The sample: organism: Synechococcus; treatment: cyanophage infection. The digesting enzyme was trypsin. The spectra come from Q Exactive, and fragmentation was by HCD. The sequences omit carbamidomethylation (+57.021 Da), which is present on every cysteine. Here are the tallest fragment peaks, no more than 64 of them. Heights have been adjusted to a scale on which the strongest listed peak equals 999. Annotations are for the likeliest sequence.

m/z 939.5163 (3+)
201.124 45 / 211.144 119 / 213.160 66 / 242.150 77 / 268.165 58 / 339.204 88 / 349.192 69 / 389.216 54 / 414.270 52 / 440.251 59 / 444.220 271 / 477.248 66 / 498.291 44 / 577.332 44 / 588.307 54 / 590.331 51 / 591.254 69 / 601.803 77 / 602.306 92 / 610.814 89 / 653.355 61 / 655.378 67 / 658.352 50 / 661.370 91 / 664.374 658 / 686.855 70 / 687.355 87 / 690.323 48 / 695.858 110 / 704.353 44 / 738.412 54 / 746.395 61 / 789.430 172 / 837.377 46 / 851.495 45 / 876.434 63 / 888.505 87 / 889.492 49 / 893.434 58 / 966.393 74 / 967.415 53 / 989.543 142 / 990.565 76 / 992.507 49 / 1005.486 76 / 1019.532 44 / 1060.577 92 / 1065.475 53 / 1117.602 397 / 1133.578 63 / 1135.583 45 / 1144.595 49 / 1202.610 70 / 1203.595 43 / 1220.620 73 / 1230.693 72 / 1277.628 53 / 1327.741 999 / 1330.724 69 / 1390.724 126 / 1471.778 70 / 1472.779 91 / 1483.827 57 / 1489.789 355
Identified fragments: 349.192 = y3 +AMK, 477.248 = y4 +Q, 590.331 = y5 +I, 661.370 = y6 +A, 789.430 = y7 +Q, 888.505 = y8 +V, 989.543 = y9 +T, 1060.577 = y10 +A, 1117.602 = y11 +G, 1230.693 = y12 +I, 1327.741 = y13 +P, 664.374 = y13^2, 1483.827 = y15 +GV, 213.160 = b2 +VL, 498.291 = b5 +N(deam)GL, 1019.532 = b9, 1133.578 = b10 +N, 1220.620 = b11 +S, 610.814 = b11^2, 1390.724 = b13 +LG, 695.858 = b13^2, 1489.789 = b14 +V, 655.378 = y13-H2O^2, 738.412 = b7-NH3, 1202.610 = b11-H2O, 1203.595 = b11-NH3, 601.803 = b11-H2O^2, 602.306 = b11-NH3^2, 658.352 = b12-H2O^2, 686.855 = b13-H2O^2, 687.355 = b13-NH3^2, 1471.778 = b14-H2O, 1472.779 = b14-NH3, 201.124 = int SL, 211.144 = int PI, 242.150 = int IQ, 268.165 = int PIG, 339.204 = int PIGA, 440.251 = int PIGAT
Best match: VLN(deam)GLKETYNSLGVPIGATVQAIQAMK
Probability: 95%
Molecular formula: C125H210N32O39S
Theoretical neutral mass: 2815.5154 Da
Mass error: +4.2 ppm
Matched intensity: 76%
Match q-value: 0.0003
Precursor neutral mass: 2815.527 Da